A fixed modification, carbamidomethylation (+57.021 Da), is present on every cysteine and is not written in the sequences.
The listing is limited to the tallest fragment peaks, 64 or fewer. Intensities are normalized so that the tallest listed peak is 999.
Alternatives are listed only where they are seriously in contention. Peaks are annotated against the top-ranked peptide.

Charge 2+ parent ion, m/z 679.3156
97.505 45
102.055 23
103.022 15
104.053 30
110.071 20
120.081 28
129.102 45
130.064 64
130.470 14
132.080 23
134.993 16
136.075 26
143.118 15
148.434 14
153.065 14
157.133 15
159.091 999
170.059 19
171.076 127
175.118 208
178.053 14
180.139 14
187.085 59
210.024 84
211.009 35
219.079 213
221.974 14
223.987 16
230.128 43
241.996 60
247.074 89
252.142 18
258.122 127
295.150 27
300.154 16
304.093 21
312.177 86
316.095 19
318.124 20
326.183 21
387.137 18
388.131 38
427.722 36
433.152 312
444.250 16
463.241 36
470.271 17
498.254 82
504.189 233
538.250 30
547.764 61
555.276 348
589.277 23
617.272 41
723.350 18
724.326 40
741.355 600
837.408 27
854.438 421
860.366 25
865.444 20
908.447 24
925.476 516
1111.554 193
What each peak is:
y1 +R: 175.118
y2 +H: 312.177
y3 +W: 498.254
y4 +G: 555.276
y5 +W: 741.355
y6 +I: 854.438
y6²⁺: 427.722
y7 +A: 925.476
y7²⁺: 463.241
y8 +W: 1111.554
b2 +DM: 247.074
b3 +W: 433.152
b4 +A: 504.189
b5 +I: 617.272
b7 +WG: 860.366
y2-NH3: 295.150
y4-NH3: 538.250
y5-NH3: 724.326
y6-NH3: 837.408
y7-NH3: 908.447
y8-NH3²⁺: 547.764
a2: 219.079
a5: 589.277
int. WA-CO: 230.128
int. WA: 258.122
int. MW: 318.124
imm. M: 104.053
imm. H: 110.071
imm. W: 159.091
Sequences that fit:
* DMWAIWGWHR: 0.50
* DMWALWGWHR: 0.50
I/L variants: identical fragment masses.
Precursor neutral mass: 1356.617 Da

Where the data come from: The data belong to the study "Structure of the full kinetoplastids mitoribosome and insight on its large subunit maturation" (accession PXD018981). Species in the dataset: Leishmania tarentolae and Trypanosoma cruzi cruzi. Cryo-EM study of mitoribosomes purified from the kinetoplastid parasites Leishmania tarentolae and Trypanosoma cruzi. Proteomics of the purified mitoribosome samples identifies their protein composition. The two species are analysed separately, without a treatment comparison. Proteolysis: trypsin. The instrument used was Q Exactive.